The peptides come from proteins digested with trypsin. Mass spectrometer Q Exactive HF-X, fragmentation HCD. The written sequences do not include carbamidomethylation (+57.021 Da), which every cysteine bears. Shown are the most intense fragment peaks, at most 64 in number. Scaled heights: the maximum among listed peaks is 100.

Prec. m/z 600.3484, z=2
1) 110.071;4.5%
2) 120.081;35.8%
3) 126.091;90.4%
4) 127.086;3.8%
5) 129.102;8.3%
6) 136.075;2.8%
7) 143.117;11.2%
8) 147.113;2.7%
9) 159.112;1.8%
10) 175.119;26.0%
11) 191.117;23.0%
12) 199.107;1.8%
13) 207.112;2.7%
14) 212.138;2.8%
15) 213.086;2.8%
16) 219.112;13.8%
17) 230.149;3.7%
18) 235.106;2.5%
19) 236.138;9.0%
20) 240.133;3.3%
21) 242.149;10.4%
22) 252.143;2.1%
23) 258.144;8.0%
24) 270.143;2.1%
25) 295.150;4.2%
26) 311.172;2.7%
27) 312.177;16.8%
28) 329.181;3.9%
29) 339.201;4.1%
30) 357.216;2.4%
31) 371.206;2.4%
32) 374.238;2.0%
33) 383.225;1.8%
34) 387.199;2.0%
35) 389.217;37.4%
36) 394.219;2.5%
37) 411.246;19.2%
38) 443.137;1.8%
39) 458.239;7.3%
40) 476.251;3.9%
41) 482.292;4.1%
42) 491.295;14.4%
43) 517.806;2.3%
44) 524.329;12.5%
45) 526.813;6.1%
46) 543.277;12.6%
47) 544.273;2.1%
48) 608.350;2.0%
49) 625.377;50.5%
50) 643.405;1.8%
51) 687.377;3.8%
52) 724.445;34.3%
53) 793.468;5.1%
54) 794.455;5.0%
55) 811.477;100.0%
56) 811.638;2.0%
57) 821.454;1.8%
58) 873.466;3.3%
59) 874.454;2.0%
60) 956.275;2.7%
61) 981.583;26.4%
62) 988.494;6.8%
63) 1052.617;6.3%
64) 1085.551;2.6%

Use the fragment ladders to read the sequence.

Given a precursor m/z of 600.3484 and a charge of 2+, the neutral mass equals 1198.682 Da.

We read the y series from the C-terminus, starting from water plus a proton (19.018):
y1 175.119: +156.101 = R
y2 312.177: +137.058 = H
y3 411.246: +99.069 = V
y4 524.329: +113.083 = L/I
y5 625.377: +101.048 = T
y6 724.445: +99.068 = V
y7 811.477: +87.032 = S
y ion 981.583: +170.106 = a gap consistent with A + V, or G + L/I
y ion 1052.617: +71.034 = A
Intact peptide (MH+) less the final y ion: 147.07 = F

Series: b; read from: N-terminus; start: a proton (1.007):
b2 219.112: +218.105 = a gap consistent with A + F
b ion 389.217: +170.105 = a gap consistent with A + V, or G + L/I
b ion 476.251: +87.034 = S

Combined: FA{170.105}SVTLVHR. These steps give only the mass of each gap. L is written for L/I.

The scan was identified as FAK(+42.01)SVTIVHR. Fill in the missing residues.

170.105: K(+42.01), 170.106 by calculation
Its calculated mass is 1198.682 Da, and the precursor gives 1198.682.

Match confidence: high
Assigned peaks:
110.071 → immonium H
120.081 → immonium F
126.091 → immonium K(ac)-NH3
143.117 → immonium K(ac)
175.119 → y1+
191.117 → a2+
219.112 → b2+
230.149 → int. K(+42.01)S-CO
240.133 → int. K(+42.01)S-H2O
242.149 → int. AK(+42.01)
258.144 → int. K(+42.01)S
295.150 → y2-NH3+
311.172 → int. AK(+42.01)S-H2O
312.177 → y2+
329.181 → int. AK(+42.01)S
371.206 → b3-H2O+
389.217 → b3+
394.219 → y3-NH3+
411.246 → y3+
458.239 → b4-H2O+
476.251 → b4+
482.292 → y8-H2O++
491.295 → y8++
517.806 → y9-H2O++
524.329 → y4+
526.813 → y9++
608.350 → y5-NH3+
625.377 → y5+
724.445 → y6+
793.468 → y7-H2O+
794.455 → y7-NH3+
811.477 → y7+
981.583 → y8+
1052.617 → y9+